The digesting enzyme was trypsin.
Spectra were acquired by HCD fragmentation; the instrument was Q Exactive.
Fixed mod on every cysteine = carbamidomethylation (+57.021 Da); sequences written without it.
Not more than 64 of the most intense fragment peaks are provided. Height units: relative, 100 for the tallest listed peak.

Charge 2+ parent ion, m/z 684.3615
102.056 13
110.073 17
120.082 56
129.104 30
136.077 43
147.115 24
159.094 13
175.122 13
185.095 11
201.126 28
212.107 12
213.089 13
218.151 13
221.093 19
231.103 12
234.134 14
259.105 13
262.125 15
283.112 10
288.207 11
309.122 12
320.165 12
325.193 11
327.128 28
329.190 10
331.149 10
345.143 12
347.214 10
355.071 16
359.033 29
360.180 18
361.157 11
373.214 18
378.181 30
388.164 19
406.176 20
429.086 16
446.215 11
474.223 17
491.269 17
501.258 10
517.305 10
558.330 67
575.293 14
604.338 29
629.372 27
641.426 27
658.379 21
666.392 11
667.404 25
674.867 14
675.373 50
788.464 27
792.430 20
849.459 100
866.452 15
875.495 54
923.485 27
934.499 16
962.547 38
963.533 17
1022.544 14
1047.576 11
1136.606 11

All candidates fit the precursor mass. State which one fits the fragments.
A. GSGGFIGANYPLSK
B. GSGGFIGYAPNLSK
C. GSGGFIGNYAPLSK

Pick B, GSGGFIGYAPNLSK.

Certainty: almost certain
Annotated peaks: 147.12 is y1, 558.33 is y5, 629.37 is y6, 792.43 is y7, 849.46 is y8, 962.55 is y9, 259.11 is b4, 406.18 is b5, 129.10 is y1-H2O, 575.29 is y11-NH3 2+, 388.16 is b5-H2O, 501.26 is b6-H2O, 378.18 is a5, 325.19 is PNL internal, 120.08 is immonium F, 136.08 is immonium Y